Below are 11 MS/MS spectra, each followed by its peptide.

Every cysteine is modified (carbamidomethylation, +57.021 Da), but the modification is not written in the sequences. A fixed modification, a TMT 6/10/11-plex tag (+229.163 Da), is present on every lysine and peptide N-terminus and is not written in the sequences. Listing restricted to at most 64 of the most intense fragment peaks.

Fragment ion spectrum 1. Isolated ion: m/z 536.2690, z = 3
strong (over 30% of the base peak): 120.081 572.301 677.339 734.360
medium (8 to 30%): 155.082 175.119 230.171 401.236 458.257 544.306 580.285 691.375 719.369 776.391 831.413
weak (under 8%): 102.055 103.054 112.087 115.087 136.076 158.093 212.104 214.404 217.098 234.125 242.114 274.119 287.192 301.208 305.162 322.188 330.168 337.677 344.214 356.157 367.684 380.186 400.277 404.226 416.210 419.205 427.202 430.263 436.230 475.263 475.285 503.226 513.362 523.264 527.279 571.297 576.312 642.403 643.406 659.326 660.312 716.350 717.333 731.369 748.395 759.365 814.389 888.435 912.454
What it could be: {"GGGGNFGPGPGSNFR": "99%"}
Mods: only the fixed ones | Intensity explained: 88% | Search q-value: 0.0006 | Protein's organism: Homo sapiens | Neutral mass: 1605.785 Da
Fragment ions:
112.087	imm(R-NH3)
120.081	imm(F)
155.082	GP internal
158.093	y1-NH3+
175.119	y1+
212.104	GPG internal
230.171	whole tag
242.114	PGS internal
287.192	b1+
305.162	y2-NH3+
322.188	y2+
330.168	y6-H2O++
344.214	b2+
356.157	PGSN internal
367.684	y7++
401.236	b3+
416.210	y8++
419.205	y3-NH3+
430.263	a4+
436.230	y3+
458.257	b4+
503.226	PGSNF internal
523.264	y4+
544.306	a5+
572.301	b5+
580.285	y5+
659.326	y6-H2O+
660.312	y6-NH3+
677.339	y6+
691.375	a6+
716.350	y7-H2O+
717.333	y7-NH3+
719.369	b6+
734.360	y7+
748.395	a7+
759.365	b7-NH3+
776.391	b7+
814.389	y8-NH3+
831.413	y8+
888.435	y9+
912.454	b9-H2O+

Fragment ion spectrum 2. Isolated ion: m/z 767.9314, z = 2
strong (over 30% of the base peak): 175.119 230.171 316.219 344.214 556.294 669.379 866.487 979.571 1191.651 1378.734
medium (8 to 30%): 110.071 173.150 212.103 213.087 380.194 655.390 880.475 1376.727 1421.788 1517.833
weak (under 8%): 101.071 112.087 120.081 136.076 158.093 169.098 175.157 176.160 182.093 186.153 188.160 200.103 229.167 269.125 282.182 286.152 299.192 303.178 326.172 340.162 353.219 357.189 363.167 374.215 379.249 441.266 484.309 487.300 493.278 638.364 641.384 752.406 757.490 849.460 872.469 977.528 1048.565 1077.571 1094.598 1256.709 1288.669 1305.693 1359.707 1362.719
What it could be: {"NPDIPNPALAQR": "99%"}
Mods: only the fixed ones | Intensity explained: 79% | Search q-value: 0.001 | Protein's organism: Homo sapiens | Neutral mass: 1533.848 Da
Fragment ions:
101.071	imm(Q)
112.087	imm(R-NH3)
158.093	y1-NH3+
169.098	PA internal
175.119	y1+
200.103	AQ internal
212.103	PN internal
213.087	PD internal
230.171	whole tag
282.182	PAL internal
286.152	y2-NH3+
303.178	y2+
316.219	a1+
326.172	PDI internal
344.214	b1+
353.219	PALA internal
357.189	y3-NH3+
374.215	y3+
380.194	PNPA internal
441.266	b2+
487.300	y4+
493.278	PNPAL internal
556.294	b3+
638.364	y6-NH3+
641.384	a4+
655.390	y6+
669.379	b4+
752.406	y7-NH3+
849.460	y8-NH3+
866.487	y8+
880.475	b6+
977.528	b7+
979.571	y9+
1048.565	b8+
1077.571	y10-NH3+
1094.598	y10+
1191.651	y11+

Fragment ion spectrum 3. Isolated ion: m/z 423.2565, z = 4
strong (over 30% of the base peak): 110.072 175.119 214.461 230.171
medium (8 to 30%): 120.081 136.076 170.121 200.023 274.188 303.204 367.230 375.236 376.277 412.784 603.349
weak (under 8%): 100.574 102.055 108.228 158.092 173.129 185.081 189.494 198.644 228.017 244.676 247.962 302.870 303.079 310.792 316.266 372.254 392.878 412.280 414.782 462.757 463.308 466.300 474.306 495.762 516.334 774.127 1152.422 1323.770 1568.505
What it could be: {"HVKTYEVSLR": "99%"}
Mods: only the fixed ones | Intensity explained: 43% | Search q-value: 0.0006 | Protein's organism: Homo sapiens | Neutral mass: 1688.997 Da
Fragment ions:
102.055	imm(E)
110.072	imm(H)
136.076	imm(Y)
158.092	y1-NH3+
175.119	y1+
230.171	whole tag
367.230	b1+
375.236	y3+
412.280	b3++
466.300	b2+
474.306	y4+
603.349	y5+
1323.770	y9+

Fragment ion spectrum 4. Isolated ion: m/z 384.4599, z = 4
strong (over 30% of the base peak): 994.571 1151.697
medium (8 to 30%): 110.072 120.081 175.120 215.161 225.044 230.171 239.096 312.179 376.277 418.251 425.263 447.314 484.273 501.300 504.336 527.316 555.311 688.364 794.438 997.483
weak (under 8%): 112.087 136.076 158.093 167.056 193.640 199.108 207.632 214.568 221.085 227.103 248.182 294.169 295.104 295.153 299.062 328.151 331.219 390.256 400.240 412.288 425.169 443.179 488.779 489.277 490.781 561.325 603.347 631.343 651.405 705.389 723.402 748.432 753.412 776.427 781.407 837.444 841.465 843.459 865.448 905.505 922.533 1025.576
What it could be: {"TSHPETDILHR": "99%"}
Mods: only the fixed ones | Intensity explained: 30% | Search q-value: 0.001 | Protein's organism: Homo sapiens | Neutral mass: 1533.810 Da
Fragment ions:
110.072	imm(H)
112.087	imm(R-NH3)
158.093	y1-NH3+
175.120	y1+
230.171	whole tag
294.169	y2-H2O+
295.153	y2-NH3+
312.179	y2+
328.151	PET internal
331.219	b1+
390.256	a2+
400.240	b2-H2O+
418.251	b2+
425.263	y3+
443.179	PETD internal
527.316	a3+
555.311	b3+
753.412	a5+
781.407	b5+
865.448	y7-H2O+
997.483	b7+

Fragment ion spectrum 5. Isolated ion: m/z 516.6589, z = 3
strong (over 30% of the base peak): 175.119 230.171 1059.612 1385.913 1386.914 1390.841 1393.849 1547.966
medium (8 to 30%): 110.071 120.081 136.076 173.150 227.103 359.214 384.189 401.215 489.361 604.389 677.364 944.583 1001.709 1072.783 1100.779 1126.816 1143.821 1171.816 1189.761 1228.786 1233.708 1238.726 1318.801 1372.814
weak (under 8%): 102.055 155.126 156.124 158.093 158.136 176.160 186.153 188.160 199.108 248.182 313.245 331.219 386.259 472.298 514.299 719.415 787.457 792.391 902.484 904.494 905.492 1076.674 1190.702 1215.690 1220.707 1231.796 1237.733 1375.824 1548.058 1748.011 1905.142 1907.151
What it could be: {"ELKDDLK": "90%"}
Mods: only the fixed ones | Intensity explained: 34% | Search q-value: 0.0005 | Protein's organism: Homo sapiens | Neutral mass: 1546.955 Da
Fragment ions:
102.055	imm(E)
230.171	whole tag
331.219	a1+
359.214	b1+
472.298	b2+
489.361	y2+
604.389	y3+
719.415	y4+
944.583	b4+
1059.612	b5+
1076.674	y5+
1189.761	y6+
1547.966	precursor+

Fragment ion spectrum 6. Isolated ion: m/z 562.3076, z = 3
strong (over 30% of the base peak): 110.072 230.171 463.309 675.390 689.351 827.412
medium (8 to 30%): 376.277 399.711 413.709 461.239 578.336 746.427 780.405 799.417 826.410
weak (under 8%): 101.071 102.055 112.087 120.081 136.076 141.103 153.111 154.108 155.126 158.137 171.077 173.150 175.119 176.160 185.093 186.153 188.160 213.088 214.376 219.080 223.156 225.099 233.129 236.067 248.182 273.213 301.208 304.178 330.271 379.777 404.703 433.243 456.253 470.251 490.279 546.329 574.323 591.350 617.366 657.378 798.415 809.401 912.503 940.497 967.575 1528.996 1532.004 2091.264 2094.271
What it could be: {"ACLDHLAPDSK": "99%"}
Mods: only the fixed ones | Intensity explained: 71% | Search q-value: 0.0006 | Protein's organism: Homo sapiens | Neutral mass: 1683.901 Da
Fragment ions:
110.072	imm(H)
185.093	PD-CO internal
213.088	PD internal
230.171	whole tag
273.213	a1+
301.208	b1+
376.277	y1+
404.703	b5-H2O++
413.709	b5++
433.243	a2+
461.239	b2+
463.309	y2+
470.251	b6++
490.279	y7-NH3++
546.329	a3+
574.323	b3+
578.336	y3+
657.378	y4-H2O+
675.390	y4+
689.351	b4+
746.427	y5+
798.415	a5+
826.410	b5+

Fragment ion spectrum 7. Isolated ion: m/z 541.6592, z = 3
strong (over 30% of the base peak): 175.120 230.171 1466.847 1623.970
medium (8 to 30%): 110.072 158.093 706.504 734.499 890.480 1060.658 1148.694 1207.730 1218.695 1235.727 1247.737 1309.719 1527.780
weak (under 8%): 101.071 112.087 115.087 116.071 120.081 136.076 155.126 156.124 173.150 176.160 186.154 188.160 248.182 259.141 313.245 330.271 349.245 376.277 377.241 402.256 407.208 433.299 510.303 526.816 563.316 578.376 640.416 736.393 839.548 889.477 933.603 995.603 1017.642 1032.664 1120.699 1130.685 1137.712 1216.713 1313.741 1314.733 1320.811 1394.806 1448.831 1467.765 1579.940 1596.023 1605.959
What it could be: {"FKPTQSSLTR": "90%"}
Mods: only the fixed ones | Intensity explained: 37% | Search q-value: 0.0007 | Protein's organism: Homo sapiens | Neutral mass: 1621.956 Da
Fragment ions:
101.071	imm(Q)
112.087	imm(R-NH3)
120.081	imm(F)
158.093	y1-NH3+
175.120	y1+
230.171	whole tag
259.141	y2-NH3+
349.245	a1+
377.241	b1+
563.316	y5+
706.504	a2+
734.499	b2+
889.477	y8+
1032.664	a5+
1060.658	b5+
1216.713	b7-H2O+

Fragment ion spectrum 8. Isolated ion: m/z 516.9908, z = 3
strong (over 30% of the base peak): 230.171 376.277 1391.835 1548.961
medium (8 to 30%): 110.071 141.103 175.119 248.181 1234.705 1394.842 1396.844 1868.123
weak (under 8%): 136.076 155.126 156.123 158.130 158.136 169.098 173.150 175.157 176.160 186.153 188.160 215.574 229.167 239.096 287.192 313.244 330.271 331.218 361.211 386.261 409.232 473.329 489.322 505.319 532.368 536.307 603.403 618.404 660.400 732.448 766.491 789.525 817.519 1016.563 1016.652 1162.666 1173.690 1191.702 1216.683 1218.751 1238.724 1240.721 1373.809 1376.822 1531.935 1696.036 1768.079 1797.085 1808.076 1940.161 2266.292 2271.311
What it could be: {"TKENLEK": "90%"}
Mods: only the fixed ones | Intensity explained: 40% | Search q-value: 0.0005 | Protein's organism: Homo sapiens | Neutral mass: 1547.951 Da
Fragment ions:
230.171	whole tag
331.218	b1+
376.277	y1+
505.319	y2+
618.404	y3+
732.448	y4+
789.525	a3+
817.519	b3+
1173.690	b6+
1218.751	y6+
1548.961	precursor+

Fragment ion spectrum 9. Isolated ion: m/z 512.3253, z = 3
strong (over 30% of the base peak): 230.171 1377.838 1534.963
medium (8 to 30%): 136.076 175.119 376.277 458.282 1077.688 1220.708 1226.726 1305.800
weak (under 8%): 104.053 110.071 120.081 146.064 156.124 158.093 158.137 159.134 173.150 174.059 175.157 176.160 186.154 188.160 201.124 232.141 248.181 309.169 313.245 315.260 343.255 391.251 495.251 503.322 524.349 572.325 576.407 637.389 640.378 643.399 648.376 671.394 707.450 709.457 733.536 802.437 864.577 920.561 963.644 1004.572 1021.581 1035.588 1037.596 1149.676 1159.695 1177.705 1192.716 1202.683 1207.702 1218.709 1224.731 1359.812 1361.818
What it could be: {"LDNVMKK": "99%"}
Mods: only the fixed ones | Intensity explained: 44% | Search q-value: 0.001 | Protein's organism: Homo sapiens | Neutral mass: 1533.954 Da
Fragment ions:
104.053	imm(M)
230.171	whole tag
315.260	a1+
343.255	b1+
376.277	y1+
458.282	b2+
572.325	b3+
643.399	a4+
671.394	b4+
733.536	y2+
802.437	b5+
864.577	y3+
963.644	y4+
1077.688	y5+
1159.695	b6+
1192.716	y6+
1534.963	precursor+

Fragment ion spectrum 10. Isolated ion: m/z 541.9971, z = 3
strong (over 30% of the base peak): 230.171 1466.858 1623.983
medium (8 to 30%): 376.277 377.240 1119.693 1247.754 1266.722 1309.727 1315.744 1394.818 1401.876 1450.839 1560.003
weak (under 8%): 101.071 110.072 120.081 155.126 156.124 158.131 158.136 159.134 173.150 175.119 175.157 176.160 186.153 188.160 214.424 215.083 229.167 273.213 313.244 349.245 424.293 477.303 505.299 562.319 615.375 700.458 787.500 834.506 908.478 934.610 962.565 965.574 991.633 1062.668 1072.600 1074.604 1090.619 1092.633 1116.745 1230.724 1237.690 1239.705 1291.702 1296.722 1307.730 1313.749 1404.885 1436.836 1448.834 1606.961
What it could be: {"FQGAGSNKK": "90%"}
Mods: only the fixed ones | Intensity explained: 44% | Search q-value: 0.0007 | Protein's organism: Homo sapiens | Neutral mass: 1622.969 Da
Fragment ions:
101.071	imm(Q)
120.081	imm(F)
230.171	whole tag
349.245	a1+
376.277	y1+
377.240	b1+
424.293	y3++
477.303	a2+
505.299	b2+
562.319	b3+
615.375	y8-H2O++
934.610	y4+
991.633	y5+
1062.668	y6+
1119.693	y7+
1247.754	y8+
1623.983	precursor+

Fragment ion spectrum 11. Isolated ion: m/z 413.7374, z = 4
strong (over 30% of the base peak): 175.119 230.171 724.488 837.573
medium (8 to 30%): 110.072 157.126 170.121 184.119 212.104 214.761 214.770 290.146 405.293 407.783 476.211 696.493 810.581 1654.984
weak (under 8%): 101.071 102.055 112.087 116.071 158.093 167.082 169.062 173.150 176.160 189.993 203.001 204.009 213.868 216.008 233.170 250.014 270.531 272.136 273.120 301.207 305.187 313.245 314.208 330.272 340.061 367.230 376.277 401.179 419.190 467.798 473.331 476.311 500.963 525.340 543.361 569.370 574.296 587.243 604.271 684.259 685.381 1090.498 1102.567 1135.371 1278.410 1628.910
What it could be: {"HKLPNQGEDR": "99%"}
Mods: only the fixed ones | Intensity explained: 63% | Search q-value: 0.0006 | Protein's organism: Homo sapiens | Neutral mass: 1650.920 Da
Fragment ions:
101.071	imm(Q)
102.055	imm(E)
110.072	imm(H)
112.087	imm(R-NH3)
158.093	y1-NH3+
175.119	y1+
184.119	b1++
212.104	PN internal
230.171	whole tag
272.136	y2-H2O+
273.120	y2-NH3+
290.146	y2+
367.230	b1+
401.179	y3-H2O+
419.190	y3+
476.211	y4+
587.243	y5-NH3+
604.271	y5+
696.493	a2+
724.488	b2+
837.573	b3+

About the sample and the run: The sample comes from Homo sapiens. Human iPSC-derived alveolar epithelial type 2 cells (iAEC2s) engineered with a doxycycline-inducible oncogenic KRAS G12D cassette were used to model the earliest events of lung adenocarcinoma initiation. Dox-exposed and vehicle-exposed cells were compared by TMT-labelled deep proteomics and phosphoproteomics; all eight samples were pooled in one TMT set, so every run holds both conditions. Proteins were proteolysed with trypsin. For these measurements the instrument was Q Exactive HF-X. Fragment m/z values are singly charged equivalents where a charge could be assigned, and as recorded otherwise.